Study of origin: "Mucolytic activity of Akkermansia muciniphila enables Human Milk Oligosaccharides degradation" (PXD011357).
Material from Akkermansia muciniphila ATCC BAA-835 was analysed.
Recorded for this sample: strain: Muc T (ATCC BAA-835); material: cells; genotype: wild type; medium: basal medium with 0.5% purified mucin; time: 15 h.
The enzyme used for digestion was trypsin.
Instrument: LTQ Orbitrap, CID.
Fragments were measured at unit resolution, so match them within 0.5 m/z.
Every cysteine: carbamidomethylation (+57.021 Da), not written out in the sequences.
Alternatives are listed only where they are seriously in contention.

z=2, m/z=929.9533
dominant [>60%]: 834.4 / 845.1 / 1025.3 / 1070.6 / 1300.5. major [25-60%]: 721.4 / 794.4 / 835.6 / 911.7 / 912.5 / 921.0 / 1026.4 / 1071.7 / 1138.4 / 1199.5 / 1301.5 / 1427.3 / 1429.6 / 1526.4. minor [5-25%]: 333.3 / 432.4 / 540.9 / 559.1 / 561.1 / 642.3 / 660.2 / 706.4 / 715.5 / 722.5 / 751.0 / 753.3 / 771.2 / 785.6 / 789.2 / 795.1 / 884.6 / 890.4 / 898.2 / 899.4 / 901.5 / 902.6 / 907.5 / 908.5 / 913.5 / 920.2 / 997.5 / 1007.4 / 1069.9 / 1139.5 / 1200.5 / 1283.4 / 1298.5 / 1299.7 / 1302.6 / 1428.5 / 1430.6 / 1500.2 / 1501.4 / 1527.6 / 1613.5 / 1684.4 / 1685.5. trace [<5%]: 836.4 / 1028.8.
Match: GLTSAETEHVLCEVSAR
Conf.: confident, 99%
Mods: only the fixed ones; Elemental formula: C76H127N23O29S; Monoisotopic mass: 1857.8891 Da; Matched intensity: 86%; Cleavages seen: 14 of 16; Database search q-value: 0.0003; Organism: Akkermansia muciniphila; Neutral mass: 1857.892 Da
Peak annotations: 834.4 y7 | 1025.3 b10 | 1070.6 y9 | 845.1 y15 2+ | 1300.5 y11 | 921.0 precursor-H2O 2+ | 1138.4 b11 | 721.4 y6 | 1199.5 y10 | 1526.4 b14 | 1427.3 b13 | 1071.7 y9 iso1 | 1301.5 y11 iso1 | 794.4 y14 2+ | 835.6 y7 iso1 | 1026.4 b10 iso1 | 1429.6 y12 | 898.2 a9 | 908.5 b9-H2O | 771.2 b8-H2O | 1527.6 b14 iso1 | 751.0 y13 2+ | 1139.5 b11 iso1 | 1428.5 b13 iso1 | 1007.4 b10-H2O | 1430.6 y12 iso1 | 1298.5 b12 | 432.4 y4 | 1200.5 y10 iso1 | 561.1 y5 | 1299.7 b12 iso1 | 722.5 y6 iso1 | 333.3 y3 | 715.5 y12 2+ | 785.6 y14-H2O 2+ | 789.2 b8 | 642.3 b7-H2O | 540.9 b6-H2O | 1613.5 b15 | 706.4 y12-H2O 2+ | 901.5 y16 2+ | 1283.4 y11-NH3 | 660.2 b7 | 559.1 b6